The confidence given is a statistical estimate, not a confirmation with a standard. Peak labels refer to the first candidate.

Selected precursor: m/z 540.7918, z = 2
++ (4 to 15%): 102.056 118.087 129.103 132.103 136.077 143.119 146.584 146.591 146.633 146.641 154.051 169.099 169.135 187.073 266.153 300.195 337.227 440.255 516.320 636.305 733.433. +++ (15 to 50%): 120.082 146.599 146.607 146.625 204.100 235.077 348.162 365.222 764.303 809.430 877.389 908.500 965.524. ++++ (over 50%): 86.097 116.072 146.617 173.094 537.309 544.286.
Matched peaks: 86.097 immonium L/I; 116.072 y1; 169.099 int PA; 173.094 y2; 235.077 b2; 266.153 int PPA; 348.162 b3; 365.222 int VPPA; 440.255 y5; 537.309 y6; 544.286 b5; 733.433 y8; 809.430 b8; 908.500 b9; 965.524 b10
Possible peptides:
1. SM[Oxidation]LPVPPAVGP (99%)
PTMs: oxidation on M2
Chemical formula: C49H81N11O14S
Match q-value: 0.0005
Species: Homo sapiens
Neutral mass: 1079.569 Da
Order not shown by the fragments: S1-M2, P4-V5, P7-A8

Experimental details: Species of origin: Homo sapiens. Conditions of this sample: run type: fraction series; strain: SK-N-MC expressing HLA-A*02:01; material: cells; health: Ewing sarcoma; treatment: interferon gamma; dose: 100 IU/mL; time: 24 h; extract: HLA class I peptides (bb7.2 immunoprecipitation); fraction: 2. Sample preparation did not include digestion with a protease. The measurements used Orbitrap Fusion as the mass spectrometer and HCD for fragmentation.